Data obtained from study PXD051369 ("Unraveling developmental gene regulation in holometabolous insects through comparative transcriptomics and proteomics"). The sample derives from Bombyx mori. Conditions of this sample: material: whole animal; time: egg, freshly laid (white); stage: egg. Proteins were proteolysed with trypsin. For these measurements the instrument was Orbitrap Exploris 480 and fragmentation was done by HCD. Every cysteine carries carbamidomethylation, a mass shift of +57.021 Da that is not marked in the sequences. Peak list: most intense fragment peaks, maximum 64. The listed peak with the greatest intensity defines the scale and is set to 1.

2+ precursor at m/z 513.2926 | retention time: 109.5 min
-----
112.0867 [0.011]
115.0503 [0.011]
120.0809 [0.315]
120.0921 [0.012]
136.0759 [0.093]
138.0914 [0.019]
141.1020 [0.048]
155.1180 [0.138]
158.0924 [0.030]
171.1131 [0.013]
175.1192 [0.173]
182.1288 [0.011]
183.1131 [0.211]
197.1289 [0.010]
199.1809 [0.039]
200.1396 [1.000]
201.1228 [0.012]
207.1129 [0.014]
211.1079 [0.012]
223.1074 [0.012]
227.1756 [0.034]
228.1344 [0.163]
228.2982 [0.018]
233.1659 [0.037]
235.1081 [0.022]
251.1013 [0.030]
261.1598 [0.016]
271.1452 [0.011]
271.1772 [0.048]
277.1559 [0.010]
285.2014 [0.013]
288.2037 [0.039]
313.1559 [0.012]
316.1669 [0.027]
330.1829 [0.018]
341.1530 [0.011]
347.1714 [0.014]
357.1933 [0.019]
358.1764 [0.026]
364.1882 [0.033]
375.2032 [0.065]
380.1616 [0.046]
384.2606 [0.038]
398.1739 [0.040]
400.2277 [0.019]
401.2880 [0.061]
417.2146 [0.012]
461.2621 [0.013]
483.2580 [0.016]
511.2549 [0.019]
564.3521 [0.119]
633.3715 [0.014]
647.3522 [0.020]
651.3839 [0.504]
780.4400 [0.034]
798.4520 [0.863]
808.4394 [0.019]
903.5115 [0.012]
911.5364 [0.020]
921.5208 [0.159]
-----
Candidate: NLFSYLLR
Posterior probability: 0.99
Calculated mass: 1024.5706 Da; Precursor error: +0.1 ppm; Intensity explained: 82%; Bonds covered: 7 of 7; Protein match: Epoxide hydrolase (jheh-lp1, C6KWM5); Protein's organism: Bombyx mori; Order not fixed by the main ion series: none
Peak annotations: 200.1396 -> a2; 798.4520 -> y6; 651.3839 -> y5; 120.0809 -> imm F; 175.1192 -> y1; 228.1344 -> b2; 564.3521 -> y4; 136.0759 -> imm Y; 375.2032 -> b3; 401.2880 -> y3; 271.1772 -> y2-NH3; 380.1616 -> FSY-H2O internal; 398.1739 -> FSY internal; 288.2037 -> y2; 199.1809 -> LL-CO internal; 384.2606 -> y3-NH3; 233.1659 -> LF-CO internal; 780.4400 -> y6-H2O; 227.1756 -> LL internal; 364.1882 -> SYL internal; 158.0924 -> y1-NH3; 251.1013 -> SY internal; 358.1764 -> b3-NH3; 235.1081 -> FS internal; 911.5364 -> y7; 357.1933 -> b3-H2O; 511.2549 -> LFSY internal; 261.1598 -> LF internal; 633.3715 -> y5-H2O; 207.1129 -> FS-CO internal; 223.1074 -> SY-CO internal; 211.1079 -> b2-NH3; 112.0867 -> imm R-NH3; 277.1559 -> YL internal